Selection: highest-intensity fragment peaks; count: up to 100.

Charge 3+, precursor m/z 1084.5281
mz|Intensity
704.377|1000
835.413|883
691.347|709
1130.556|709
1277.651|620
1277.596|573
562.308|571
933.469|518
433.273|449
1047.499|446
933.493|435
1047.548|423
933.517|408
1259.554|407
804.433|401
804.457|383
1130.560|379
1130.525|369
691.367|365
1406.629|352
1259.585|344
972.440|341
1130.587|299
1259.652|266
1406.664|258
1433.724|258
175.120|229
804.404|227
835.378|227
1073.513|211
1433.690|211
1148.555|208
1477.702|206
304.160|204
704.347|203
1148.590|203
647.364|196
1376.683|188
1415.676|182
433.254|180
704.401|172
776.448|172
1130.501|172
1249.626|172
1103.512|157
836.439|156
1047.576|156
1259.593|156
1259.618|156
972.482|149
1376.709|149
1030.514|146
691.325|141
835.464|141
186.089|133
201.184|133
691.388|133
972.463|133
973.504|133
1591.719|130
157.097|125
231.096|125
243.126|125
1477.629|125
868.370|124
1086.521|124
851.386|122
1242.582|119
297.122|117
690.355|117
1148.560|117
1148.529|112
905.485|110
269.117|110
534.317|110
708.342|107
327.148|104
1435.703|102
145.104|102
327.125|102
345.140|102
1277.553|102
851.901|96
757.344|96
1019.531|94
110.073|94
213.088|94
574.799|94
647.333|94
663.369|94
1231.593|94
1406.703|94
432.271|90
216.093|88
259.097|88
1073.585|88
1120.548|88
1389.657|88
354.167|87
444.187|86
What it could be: {"(itraq8)-QEELENTEVGVQGGAFEGTHMGPFVER": 0.99}
Modified residues: an iTRAQ 8-plex tag on the N-terminus; Calculated monoisotopic mass: 3250.5508 Da; Precursor error: +3.6 ppm; Bonds covered: 21 of 26; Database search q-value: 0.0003; Order not shown by the fragments: N6-T7, V11-Q12, P23-V25
Ions assigned: 704.377 is y6, 835.413 is y7, 691.347 is b3, 1130.556 is y10, 1277.596 is b8, 562.308 is b2, 433.273 is b1, 933.493 is b5, 804.433 is b4, 1130.560 is b7-H2O, 1259.585 is y11, 1406.664 is y12, 175.120 is y1, 1073.513 is y9, 1433.690 is b10, 1477.702 is y13, 304.160 is y2, 647.364 is y5, 1376.683 is b9, 1415.676 is b10-H2O, 776.448 is a4, 1249.626 is a8, 1259.618 is b8-H2O, 1030.514 is b6-NH3, 186.089 is int. QG, 972.463 is y8, 1591.719 is y15, 157.097 is int. VG, 231.096 is int. TE, 851.386 is y16-H2O^2, 1242.582 is y11-NH3, 1148.560 is b7, 905.485 is a5, 534.317 is a2, 345.140 is int. ENT, 851.901 is y16-NH3^2, 110.073 is immonium H, 213.088 is int. TE-H2O, 663.369 is a3

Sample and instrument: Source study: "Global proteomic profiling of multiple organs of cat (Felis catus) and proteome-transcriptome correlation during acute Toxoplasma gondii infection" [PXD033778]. This one is from Felis catus. Conditions of this sample: time: 7 days post-infection. For digestion, trypsin was used. MS used: TripleTOF 5600.